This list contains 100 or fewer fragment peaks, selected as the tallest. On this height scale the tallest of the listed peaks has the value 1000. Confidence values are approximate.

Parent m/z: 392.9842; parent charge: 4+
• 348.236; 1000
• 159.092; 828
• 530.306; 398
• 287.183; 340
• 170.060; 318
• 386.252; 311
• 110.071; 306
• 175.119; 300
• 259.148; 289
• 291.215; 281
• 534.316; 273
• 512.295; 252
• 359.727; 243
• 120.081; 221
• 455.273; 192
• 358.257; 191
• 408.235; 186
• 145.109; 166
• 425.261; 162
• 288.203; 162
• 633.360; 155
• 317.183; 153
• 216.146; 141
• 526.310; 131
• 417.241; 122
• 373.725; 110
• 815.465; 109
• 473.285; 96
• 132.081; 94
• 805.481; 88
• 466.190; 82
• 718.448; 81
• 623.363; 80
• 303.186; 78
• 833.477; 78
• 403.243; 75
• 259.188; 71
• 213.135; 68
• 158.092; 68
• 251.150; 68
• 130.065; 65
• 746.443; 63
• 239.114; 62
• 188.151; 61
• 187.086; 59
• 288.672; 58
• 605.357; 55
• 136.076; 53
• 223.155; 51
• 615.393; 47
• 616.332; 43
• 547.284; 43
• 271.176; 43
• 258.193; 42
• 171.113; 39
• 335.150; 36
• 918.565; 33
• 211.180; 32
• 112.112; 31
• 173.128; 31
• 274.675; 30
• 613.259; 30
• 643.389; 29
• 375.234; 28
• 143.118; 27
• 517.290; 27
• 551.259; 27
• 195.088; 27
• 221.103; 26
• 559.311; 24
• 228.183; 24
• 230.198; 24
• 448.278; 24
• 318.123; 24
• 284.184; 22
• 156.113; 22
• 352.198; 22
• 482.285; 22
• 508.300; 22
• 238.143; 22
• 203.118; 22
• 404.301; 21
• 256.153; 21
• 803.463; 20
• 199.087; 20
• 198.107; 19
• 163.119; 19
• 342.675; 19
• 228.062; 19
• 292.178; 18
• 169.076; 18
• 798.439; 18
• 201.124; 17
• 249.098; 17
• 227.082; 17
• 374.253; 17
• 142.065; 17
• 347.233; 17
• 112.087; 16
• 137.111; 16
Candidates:
- [+144.1021]-RFQGLSLPTHLR (99%)
Formula: C68[13C]3H117N22[15N]O17; Monoisotopic mass: 1567.9069 Da; Intensity explained: 31%; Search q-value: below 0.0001; Taxon: Mus musculus; Order not shown by the fragments: R1-F2
Marked peaks:
m/z 110.071: imm. H
m/z 112.087: imm. R-NH3
m/z 120.081: imm. F
m/z 145.109: intact tag
m/z 158.092: y1-NH3+
m/z 175.119: y1+
m/z 213.135: y3++
m/z 271.176: y2-NH3+
m/z 288.203: y2+
m/z 288.672: b3++
m/z 317.183: b4++
m/z 352.198: internal-THL
m/z 373.725: b5++
m/z 408.235: y3-NH3+
m/z 417.241: b6++
m/z 425.261: y3+
m/z 448.278: b2+
m/z 508.300: y4-H2O+
m/z 526.310: y4+
m/z 559.311: b3-NH3+
m/z 605.357: y5-H2O+
m/z 616.332: b4-NH3+
m/z 623.363: y5+
m/z 633.360: b4+
m/z 718.448: a5+
m/z 746.443: b5+
m/z 805.481: a6+
m/z 815.465: b6-H2O+
m/z 833.477: b6+

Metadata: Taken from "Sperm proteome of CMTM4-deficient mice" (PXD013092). Sampled organism(s): Mus musculus. Experimental condition: material: sperm; itraq mix: Cmtm4 knockout and wild type. The enzyme used for digestion was trypsin. Note that the instrument was Q Exactive.